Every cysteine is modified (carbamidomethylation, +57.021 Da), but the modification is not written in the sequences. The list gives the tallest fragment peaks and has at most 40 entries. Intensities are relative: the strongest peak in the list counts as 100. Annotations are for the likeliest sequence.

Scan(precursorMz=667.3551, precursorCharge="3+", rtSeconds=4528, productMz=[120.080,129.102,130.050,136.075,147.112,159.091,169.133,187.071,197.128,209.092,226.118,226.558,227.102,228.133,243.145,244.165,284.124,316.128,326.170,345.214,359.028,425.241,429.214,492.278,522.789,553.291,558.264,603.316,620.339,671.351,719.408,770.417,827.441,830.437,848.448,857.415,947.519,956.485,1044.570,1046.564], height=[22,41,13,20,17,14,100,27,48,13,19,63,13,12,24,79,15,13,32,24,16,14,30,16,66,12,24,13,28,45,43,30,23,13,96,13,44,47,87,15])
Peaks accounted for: 120.080 is imm. F, 129.102 is y1-H2O, 147.112 is y1, 159.091 is imm. W, 169.133 is PV-CO internal, 187.071 is GE internal, 197.128 is PV internal, 209.092 is EP-H2O internal, 226.118 is b2-NH3, 227.102 is EP internal, 228.133 is VQ internal, 243.145 is b2, 244.165 is y2, 284.124 is GEP internal, 316.128 is WE internal, 326.170 is EPV internal, 345.214 is y3, 425.241 is PVEV internal, 429.214 is WEL internal, 492.278 is y4, 522.789 is y9++, 558.264 is b4, 603.316 is y5-NH3, 620.339 is y5, 671.351 is b5, 719.408 is y6, 770.417 is b6, 827.441 is b7, 830.437 is y7-H2O, 848.448 is y7, 947.519 is y8, 956.485 is b8, 1044.570 is y9
Call: NKWELVGEPVEVQFTPK
Assignment confidence: 99%
Next best: none close
Modifications: none
Precursor error: +1.0 ppm
Source protein: FprA family A-type flavoprotein (CBS1_09745, A0ABX5QU41)
Position in protein: 360-376
Species: Fervidobacterium changbaicum
Neutral mass: 1999.043 Da

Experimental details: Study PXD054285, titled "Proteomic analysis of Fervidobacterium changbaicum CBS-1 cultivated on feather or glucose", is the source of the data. This one is from Fervidobacterium changbaicum. Sample details: strain: CBS-1; genome: CP026721. Proteins were cut into peptides with trypsin. The measurements were made on Orbitrap Exploris 480.